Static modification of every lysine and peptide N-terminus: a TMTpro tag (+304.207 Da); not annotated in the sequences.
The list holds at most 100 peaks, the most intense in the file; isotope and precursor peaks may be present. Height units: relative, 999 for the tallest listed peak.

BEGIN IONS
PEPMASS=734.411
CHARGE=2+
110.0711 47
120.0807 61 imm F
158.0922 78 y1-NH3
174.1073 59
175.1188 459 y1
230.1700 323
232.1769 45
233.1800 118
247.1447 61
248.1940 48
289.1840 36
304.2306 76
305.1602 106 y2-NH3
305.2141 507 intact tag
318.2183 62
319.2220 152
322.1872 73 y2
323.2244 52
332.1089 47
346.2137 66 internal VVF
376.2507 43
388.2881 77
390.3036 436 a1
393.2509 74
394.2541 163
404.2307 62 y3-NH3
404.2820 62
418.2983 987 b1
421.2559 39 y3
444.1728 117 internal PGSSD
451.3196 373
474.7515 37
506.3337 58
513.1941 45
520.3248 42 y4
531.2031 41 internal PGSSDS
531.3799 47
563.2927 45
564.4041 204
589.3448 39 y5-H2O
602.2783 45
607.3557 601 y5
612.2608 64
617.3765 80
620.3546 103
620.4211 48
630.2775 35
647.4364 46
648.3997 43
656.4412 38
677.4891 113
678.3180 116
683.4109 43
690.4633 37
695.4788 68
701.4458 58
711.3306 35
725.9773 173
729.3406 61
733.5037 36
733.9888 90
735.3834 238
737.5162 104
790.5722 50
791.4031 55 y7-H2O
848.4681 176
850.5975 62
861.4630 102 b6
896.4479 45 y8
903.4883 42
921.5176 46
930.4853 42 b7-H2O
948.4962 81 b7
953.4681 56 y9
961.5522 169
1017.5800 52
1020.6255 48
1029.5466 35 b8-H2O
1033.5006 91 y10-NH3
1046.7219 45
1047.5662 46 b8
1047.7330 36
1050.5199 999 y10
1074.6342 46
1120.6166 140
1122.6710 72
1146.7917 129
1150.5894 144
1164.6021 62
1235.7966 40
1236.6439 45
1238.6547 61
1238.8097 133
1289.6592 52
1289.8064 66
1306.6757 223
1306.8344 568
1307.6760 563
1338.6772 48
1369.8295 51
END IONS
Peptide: LPGSSDSVVFR (confident, 99%)
Chemical formula: C59[13C]7H107N15[15N]2O20
Theoretical neutral mass: 1466.8054 Da
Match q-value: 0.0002
Organism: Mus musculus
Order taken from the database: S4-D6

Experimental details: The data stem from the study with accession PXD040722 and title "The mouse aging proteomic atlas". The sample is from Mus musculus. Enzymatic digestion was performed using trypsin. Data were collected on Orbitrap Fusion Lumos.